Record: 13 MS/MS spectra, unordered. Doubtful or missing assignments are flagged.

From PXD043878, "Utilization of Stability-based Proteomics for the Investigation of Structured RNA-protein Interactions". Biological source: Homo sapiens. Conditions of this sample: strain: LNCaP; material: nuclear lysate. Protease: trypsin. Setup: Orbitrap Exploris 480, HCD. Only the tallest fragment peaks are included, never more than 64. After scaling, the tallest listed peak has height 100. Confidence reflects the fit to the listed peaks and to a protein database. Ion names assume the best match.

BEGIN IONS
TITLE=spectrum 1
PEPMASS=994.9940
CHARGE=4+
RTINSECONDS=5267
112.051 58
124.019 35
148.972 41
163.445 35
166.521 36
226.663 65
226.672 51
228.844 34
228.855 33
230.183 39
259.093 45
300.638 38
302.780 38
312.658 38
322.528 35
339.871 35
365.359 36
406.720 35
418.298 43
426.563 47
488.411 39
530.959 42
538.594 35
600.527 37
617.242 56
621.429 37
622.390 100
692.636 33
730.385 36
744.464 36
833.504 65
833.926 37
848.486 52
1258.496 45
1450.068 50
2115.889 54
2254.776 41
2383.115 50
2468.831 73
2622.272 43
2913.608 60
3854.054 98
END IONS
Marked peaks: {"418.298": "b1", "621.429": "y3", "622.390": "b3", "833.504": "y5", "848.486": "b5"}
Candidate: [TMTpro]-IGFPETTEEELEEIASENSDCIFPSAPDVK[TMTpro]A via the M+1 peak (tentative, 55%) / [TMTpro]-IGFPETTEEELEEIASEN[Deamidated]SDCIFPSAPDVK[TMTpro]A (doubtful, 5%) / something else (tentative, 40%)

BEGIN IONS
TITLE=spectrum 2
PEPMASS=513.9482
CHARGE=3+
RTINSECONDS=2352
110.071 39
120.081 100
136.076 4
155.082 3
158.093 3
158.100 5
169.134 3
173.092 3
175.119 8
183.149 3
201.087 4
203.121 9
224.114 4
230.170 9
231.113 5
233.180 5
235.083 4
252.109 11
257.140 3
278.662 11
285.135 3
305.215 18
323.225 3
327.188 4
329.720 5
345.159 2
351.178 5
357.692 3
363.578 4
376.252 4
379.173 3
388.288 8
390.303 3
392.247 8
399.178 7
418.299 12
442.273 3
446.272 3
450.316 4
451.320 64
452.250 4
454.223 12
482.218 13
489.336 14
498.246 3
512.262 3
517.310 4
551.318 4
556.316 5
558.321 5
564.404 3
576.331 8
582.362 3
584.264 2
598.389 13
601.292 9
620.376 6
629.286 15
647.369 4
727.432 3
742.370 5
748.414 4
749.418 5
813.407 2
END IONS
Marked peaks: {"158.093": "y1-17", "175.119": "y1", "305.215": "whole tag", "392.247": "b1", "446.272": "y4", "517.310": "y5", "558.321": "b3-18", "576.331": "b3"}
Candidate: [TMTpro]-SPSISNMAALSR via the M+2 peak (tentative, 60%) / something else (tentative, 40%)

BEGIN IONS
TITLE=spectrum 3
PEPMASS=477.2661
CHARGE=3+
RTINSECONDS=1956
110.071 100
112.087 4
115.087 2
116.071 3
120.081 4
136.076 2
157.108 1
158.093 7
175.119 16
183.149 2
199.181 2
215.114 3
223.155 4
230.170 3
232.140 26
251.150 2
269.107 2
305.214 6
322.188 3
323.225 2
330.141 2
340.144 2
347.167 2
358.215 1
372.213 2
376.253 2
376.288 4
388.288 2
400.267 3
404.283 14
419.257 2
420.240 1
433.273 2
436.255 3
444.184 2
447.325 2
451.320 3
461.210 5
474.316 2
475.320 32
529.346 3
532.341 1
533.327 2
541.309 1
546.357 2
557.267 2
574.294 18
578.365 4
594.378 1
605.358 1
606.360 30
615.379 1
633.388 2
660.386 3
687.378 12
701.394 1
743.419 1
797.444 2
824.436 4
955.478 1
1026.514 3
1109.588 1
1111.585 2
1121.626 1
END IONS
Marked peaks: {"110.071": "immonium H", "112.087": "immonium R-17", "157.108": "y1-18", "158.093": "y1-17", "175.119": "y1", "215.114": "y2-17", "223.155": "int HI-28", "232.140": "y2", "251.150": "int HI", "269.107": "int MH", "305.214": "whole tag", "330.141": "y3-17", "340.144": "int AMH", "347.167": "y3", "372.213": "b4^2+", "376.288": "a1", "404.283": "b1", "444.184": "y4-17", "447.325": "a2", "461.210": "y4", "475.320": "b2", "557.267": "y5-17", "574.294": "y5", "578.365": "a3", "606.360": "b3", "687.378": "y6", "743.419": "b4", "824.436": "y7", "955.478": "y8", "1026.514": "y9"}
Candidate: [TMTpro]-VAMHILNN[Deamidated]GR (confident, 99%)

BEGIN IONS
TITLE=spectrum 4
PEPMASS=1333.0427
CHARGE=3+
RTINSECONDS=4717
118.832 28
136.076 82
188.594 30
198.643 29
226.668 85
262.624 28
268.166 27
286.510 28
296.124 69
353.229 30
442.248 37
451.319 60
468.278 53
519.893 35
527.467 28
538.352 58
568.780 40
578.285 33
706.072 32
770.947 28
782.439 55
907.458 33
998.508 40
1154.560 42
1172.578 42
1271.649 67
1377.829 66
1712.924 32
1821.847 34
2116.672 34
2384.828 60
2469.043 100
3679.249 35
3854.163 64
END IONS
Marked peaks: {"136.076": "immonium Y", "268.166": "int PLG", "451.319": "y1", "468.278": "b1", "538.352": "y2", "782.439": "b4", "998.508": "b6", "1154.560": "b8-18", "1172.578": "b8", "1271.649": "b9", "1377.829": "y11"}
Candidate: [TMTpro]-YSLNTDSSVSYIDSAVISPDTVPLGTGTSILSK[TMTpro] via the M+1 peak (fairly confident, 90%)

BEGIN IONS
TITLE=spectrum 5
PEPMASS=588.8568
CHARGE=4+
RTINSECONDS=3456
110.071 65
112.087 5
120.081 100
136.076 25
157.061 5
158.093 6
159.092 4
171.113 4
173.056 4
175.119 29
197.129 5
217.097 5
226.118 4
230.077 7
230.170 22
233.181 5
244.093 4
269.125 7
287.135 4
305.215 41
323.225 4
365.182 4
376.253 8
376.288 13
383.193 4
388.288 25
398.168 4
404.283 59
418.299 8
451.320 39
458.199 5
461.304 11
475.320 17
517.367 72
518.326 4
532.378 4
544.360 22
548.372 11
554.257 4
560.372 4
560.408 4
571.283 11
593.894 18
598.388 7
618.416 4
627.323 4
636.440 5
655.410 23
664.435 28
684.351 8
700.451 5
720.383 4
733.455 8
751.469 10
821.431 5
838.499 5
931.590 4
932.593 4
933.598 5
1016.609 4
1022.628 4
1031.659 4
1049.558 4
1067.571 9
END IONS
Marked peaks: {"120.081": "immonium F", "173.056": "int N[Deamidated]G", "230.077": "int N[Deamidated]GG", "305.215": "whole tag", "376.288": "a1", "404.283": "b1", "451.320": "y1", "517.367": "b2", "532.378": "int VK[TMTpro]", "544.360": "y4^2+", "593.894": "y5^2+", "598.388": "y2", "636.440": "a3", "655.410": "y3", "664.435": "b3", "700.451": "y8^2+", "733.455": "b4-18", "751.469": "b4", "838.499": "b5", "1049.558": "b8-18", "1067.571": "b8"}
Candidate: [TMTpro]-VLFSSN[Deamidated]GGVVK[TMTpro]GFK[TMTpro] (fairly confident, 90%)

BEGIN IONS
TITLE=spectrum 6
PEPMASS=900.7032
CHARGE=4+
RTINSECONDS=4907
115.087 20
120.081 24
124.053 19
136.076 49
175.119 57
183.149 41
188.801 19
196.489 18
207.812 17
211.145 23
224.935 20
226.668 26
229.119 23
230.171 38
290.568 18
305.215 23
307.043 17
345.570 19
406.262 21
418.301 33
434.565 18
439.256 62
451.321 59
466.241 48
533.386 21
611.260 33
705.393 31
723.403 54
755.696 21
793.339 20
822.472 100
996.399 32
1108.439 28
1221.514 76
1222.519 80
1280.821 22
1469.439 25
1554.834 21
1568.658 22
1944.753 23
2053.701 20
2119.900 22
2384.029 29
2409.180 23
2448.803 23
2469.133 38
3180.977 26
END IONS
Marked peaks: {"136.076": "immonium Y", "175.119": "y1", "305.215": "whole tag", "406.262": "b1", "439.256": "int PLID", "466.241": "y4", "611.260": "y12^2+", "705.393": "b4-18", "723.403": "b4", "822.472": "b5", "996.399": "y10", "1221.514": "y12", "1222.519": "y12 13C"}
Candidate: [TMTpro]-TICTVPLIDVIN[Deamidated]GNTYEIIPQGGGDEDGYAR via the M+1 peak (tentative, 45%) / [TMTpro]-TICTVPLIDVINGNTYEIIPQGGGDEDGYAR via the M+2 peak (doubtful, 10%) / [TMTpro]-TICTVPLIDVINGN[Deamidated]TYEIIPQGGGDEDGYAR via the M+1 peak (doubtful, 5%) / something else (tentative, 40%)

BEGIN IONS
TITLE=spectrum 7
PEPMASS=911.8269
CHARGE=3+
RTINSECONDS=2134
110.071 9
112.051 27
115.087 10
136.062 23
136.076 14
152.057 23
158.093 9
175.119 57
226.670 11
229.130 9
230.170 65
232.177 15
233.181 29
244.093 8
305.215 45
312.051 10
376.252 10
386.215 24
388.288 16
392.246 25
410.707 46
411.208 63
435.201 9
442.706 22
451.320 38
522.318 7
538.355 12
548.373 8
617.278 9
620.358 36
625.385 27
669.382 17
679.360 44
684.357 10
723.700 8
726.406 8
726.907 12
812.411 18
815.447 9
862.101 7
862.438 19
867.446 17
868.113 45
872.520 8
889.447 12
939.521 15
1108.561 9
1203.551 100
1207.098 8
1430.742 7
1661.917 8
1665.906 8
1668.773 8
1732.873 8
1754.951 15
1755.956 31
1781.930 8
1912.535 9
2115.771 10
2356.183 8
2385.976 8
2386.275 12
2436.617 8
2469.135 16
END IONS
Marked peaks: {"305.215": "whole tag", "392.246": "b1", "451.320": "y1", "522.318": "a3", "538.355": "y2", "625.385": "y3", "669.382": "b7^2+", "679.360": "b4", "726.406": "b8^2+", "726.907": "b8^2+ 13C", "939.521": "y5"}
Candidate: [TMTpro]-SGTEPK[TMTpro]ENVENWQSSK[TMTpro] via the M+1 peak (fairly confident, 90%)

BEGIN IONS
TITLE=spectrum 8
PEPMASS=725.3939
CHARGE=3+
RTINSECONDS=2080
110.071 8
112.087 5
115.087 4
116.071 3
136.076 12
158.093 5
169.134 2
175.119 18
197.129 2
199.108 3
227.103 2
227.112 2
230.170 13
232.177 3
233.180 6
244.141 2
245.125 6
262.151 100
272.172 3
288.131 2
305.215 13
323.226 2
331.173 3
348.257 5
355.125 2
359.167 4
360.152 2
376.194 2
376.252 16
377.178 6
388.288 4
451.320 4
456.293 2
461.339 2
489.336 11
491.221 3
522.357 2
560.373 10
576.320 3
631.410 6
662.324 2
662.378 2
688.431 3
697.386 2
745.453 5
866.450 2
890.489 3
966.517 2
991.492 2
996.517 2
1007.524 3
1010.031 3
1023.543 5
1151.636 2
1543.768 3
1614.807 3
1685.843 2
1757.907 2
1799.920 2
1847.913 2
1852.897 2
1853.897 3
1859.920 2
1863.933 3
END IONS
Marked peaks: {"112.087": "immonium R-17", "136.076": "immonium Y", "158.093": "y1-17", "175.119": "y1", "244.141": "y2-18", "245.125": "y2-17", "262.151": "y2", "305.215": "whole tag", "348.257": "a1", "359.167": "y3-18", "360.152": "y3-17", "376.252": "b1", "377.178": "y3", "461.339": "a2", "489.336": "b2", "491.221": "y4", "560.373": "b3", "576.320": "y7^2+", "631.410": "b4", "662.378": "int K[TMTpro]NN[Deamidated]", "688.431": "b5", "745.453": "b6", "1023.543": "b8", "1151.636": "y7", "1543.768": "y11", "1614.807": "y12", "1685.843": "y13"}
Candidate: [TMTpro]-ALAAGGYDVEK[TMTpro]NN[Deamidated]SR (confident, 99%)

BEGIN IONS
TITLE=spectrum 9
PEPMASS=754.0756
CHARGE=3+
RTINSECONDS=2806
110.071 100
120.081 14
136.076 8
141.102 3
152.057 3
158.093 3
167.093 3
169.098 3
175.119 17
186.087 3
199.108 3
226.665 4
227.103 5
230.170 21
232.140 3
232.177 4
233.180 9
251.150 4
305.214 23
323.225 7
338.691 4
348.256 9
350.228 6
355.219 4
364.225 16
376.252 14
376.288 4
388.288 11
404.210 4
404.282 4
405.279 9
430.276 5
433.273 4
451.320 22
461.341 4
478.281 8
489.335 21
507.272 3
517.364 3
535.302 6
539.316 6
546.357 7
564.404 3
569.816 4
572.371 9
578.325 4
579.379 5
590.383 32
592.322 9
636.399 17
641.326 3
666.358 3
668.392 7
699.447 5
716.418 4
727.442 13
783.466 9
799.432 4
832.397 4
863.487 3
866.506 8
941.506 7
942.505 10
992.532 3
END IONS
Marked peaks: {"110.071": "immonium H", "120.081": "immonium F", "158.093": "int GQ-28", "186.087": "int GQ", "251.150": "int HL", "305.214": "whole tag", "348.256": "a1", "355.219": "b4-18^2+", "364.225": "b4^2+", "376.252": "b1", "451.320": "y1", "461.341": "a2", "478.281": "b6^2+", "489.335": "b2", "535.302": "b7^2+", "572.371": "b3-18", "579.379": "y2", "590.383": "b3", "592.322": "b8^2+", "636.399": "y3", "699.447": "a4", "727.442": "b4", "783.466": "y4", "866.506": "y5-64"}
Candidate: [TMTpro]-AITHLN[Deamidated]NNFM[Oxidation]FGQK[TMTpro] (fairly confident, 85%) / [TMTpro]-AITHLNN[Deamidated]NFM[Oxidation]FGQK[TMTpro] (doubtful, 10%)

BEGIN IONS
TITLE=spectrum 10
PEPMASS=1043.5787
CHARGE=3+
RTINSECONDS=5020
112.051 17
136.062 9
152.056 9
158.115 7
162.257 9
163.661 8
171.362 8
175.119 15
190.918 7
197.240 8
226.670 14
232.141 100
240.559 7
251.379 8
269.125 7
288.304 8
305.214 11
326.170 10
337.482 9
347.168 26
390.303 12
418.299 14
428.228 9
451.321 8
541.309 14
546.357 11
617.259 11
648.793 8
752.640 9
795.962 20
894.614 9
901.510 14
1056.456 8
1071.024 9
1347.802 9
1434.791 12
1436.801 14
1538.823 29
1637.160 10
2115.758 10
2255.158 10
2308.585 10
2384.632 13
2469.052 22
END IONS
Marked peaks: {"175.119": "y1", "232.141": "y2", "305.214": "whole tag", "326.170": "int PID", "347.168": "y3", "390.303": "a1", "418.299": "b1", "428.228": "y4-18", "546.357": "b2", "795.962": "b11^2+", "901.510": "y8", "1538.823": "y14"}
Candidate: [TMTpro]-LQYLIDLGRVDPSQPIDLTQLVN[Deamidated]GR (fairly confident, 90%)

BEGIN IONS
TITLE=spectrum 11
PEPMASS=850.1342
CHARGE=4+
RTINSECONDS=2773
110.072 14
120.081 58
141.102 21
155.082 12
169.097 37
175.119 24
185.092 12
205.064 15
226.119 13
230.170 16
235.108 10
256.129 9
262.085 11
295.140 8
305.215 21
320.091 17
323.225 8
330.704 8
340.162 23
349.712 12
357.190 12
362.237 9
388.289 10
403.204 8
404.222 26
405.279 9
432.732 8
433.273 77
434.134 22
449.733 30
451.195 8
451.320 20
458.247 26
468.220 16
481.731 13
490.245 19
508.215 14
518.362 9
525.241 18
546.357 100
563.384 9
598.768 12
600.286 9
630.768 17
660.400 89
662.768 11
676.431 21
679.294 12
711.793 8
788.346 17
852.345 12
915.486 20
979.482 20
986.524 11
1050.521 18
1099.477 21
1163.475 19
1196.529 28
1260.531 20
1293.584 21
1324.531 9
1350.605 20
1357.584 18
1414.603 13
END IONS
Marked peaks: {"120.081": "immonium F", "175.119": "y1", "226.119": "int PAG", "256.129": "int SPA", "305.215": "whole tag", "320.091": "int M[Oxidation]GD", "340.162": "int PAGN", "362.237": "b1", "403.204": "y3", "405.279": "a2", "433.273": "b2", "434.134": "int NM[Oxidation]GD", "468.220": "int PAGNQ", "518.362": "a3", "525.241": "int PAGNQG", "546.357": "b3", "660.400": "b4", "662.768": "y11^2+", "852.345": "y15-17^2+", "915.486": "b7-64", "979.482": "b7", "986.524": "b8-64", "1050.521": "b8", "1324.531": "y11"}
Candidate: [TMTpro]-GAINM[Oxidation]GDAFSPAPAGNQGPPPMMGM[Dioxidation]NMNNR (doubtful, 10%) / [TMTpro]-GAINM[Oxidation]GDAFSPAPAGNQGPPPMMGMNM[Dioxidation]NNR (doubtful, 10%) / [TMTpro]-GAINM[Oxidation]GDAFSPAPAGNQGPPPM[Dioxidation]MGMNMNNR (doubtful, 10%) / [TMTpro]-GAINM[Oxidation]GDAFSPAPAGNQGPPPMM[Dioxidation]GMNMNNR (doubtful, 10%) / something else (tentative, 60%)

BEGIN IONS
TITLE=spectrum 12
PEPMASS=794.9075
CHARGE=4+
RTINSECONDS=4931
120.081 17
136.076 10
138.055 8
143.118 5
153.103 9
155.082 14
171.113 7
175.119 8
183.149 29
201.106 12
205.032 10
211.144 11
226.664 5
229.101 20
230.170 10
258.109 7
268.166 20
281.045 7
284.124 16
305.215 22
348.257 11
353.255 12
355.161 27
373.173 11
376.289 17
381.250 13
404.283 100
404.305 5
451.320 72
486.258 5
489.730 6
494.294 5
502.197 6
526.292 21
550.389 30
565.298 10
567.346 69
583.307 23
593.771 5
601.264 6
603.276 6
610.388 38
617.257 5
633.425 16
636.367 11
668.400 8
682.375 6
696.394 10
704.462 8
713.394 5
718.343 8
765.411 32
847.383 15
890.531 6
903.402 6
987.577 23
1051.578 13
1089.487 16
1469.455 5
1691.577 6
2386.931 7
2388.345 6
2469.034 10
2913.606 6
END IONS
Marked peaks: {"136.076": "immonium Y", "258.109": "int GEA", "268.166": "int PIG", "284.124": "int PGE", "305.215": "whole tag", "355.161": "int PGEA", "373.173": "int GLSD", "376.289": "a1", "381.250": "int LPIG", "404.283": "b1", "451.320": "y1", "494.294": "y7-64^2+", "502.197": "int PGEAM[Oxidation]", "526.292": "y7^2+", "550.389": "y2", "567.346": "b2", "583.307": "int PIGLSD", "601.264": "int PGEAM[Oxidation]V", "633.425": "y3-64", "704.462": "y4-64", "718.343": "b3", "847.383": "b4", "890.531": "y6-64", "987.577": "y7-64", "1051.578": "y7", "1089.487": "b6"}
Candidate: [TMTpro]-VYC[Trioxidation]ENQPMLPIGLSDIPGEAM[Oxidation]VK[TMTpro] (tentative, 40%) / something else (tentative, 60%)

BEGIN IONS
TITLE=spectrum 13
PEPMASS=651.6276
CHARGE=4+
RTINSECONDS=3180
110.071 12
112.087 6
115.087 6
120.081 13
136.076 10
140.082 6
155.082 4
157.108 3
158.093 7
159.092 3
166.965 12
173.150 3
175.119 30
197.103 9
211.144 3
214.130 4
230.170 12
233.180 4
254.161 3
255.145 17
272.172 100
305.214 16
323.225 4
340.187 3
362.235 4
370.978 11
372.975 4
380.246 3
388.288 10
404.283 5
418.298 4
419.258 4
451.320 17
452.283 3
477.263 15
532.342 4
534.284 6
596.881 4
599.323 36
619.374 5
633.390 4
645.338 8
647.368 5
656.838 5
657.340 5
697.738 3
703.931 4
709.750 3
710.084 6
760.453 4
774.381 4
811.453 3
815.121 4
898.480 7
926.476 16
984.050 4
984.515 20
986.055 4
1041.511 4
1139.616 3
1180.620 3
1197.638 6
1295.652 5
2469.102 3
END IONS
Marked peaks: {"112.087": "immonium R-17", "157.108": "y1-18", "158.093": "y1-17", "175.119": "y1", "211.144": "int PL", "214.130": "int GR", "254.161": "y2-18", "255.145": "y2-17", "272.172": "y2", "305.214": "whole tag", "340.187": "int PLE", "362.235": "b1", "477.263": "b2", "534.284": "b3", "596.881": "b6^2+", "599.323": "y10^2+", "619.374": "a4", "645.338": "y5", "647.368": "b4", "760.453": "b5", "774.381": "y6", "984.515": "y8", "1180.620": "y10-17", "1197.638": "y10"}
Candidate: [TMTpro]-GN[Deamidated]GLIK[TMTpro]VNGRPLEMIEPR via the M+1 peak (fairly confident, 90%)